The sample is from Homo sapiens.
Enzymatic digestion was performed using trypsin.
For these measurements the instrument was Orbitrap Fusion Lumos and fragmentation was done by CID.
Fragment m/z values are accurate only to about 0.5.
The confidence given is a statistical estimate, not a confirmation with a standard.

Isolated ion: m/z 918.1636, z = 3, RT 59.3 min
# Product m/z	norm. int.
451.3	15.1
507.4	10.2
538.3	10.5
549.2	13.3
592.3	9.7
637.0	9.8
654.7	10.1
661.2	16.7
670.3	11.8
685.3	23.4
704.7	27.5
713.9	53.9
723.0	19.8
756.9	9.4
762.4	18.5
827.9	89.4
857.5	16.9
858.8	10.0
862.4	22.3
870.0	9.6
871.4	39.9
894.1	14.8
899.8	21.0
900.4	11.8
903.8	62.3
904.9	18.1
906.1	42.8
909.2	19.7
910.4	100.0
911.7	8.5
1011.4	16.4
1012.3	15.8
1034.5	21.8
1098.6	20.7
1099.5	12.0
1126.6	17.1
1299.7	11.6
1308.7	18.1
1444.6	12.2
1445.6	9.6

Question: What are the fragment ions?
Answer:
mz,ion
451.3,y1
507.4,b6²⁺
538.3,y2
592.3,b8²⁺
654.7,y9²⁺
670.3,b10-H2O²⁺
685.3,y3
713.9,b11-H2O²⁺
723.0,b11²⁺
762.4,b12-H2O²⁺
827.9,b13²⁺
871.4,b14²⁺
910.4,y5
1011.4,y6
1034.5,b17²⁺
1098.6,y7
1099.5,y7 iso1
1126.6,b7
1308.7,y9
1444.6,b11
1445.6,b11 iso1

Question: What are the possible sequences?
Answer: (+304.21)-LTHNQDLGSSSPISTPQFSK(+304.21) (0.99)

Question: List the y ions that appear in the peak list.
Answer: y1, y2, y3, y5, y6, y7 and y9.

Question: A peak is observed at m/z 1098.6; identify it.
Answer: m/z 1098.6 represents y7, namely the last 7 residues (STPQFSK), charge 1+.

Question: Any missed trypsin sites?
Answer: Count: 0.

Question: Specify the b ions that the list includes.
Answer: b6, b7, b8, b11, b13, b14 and b17.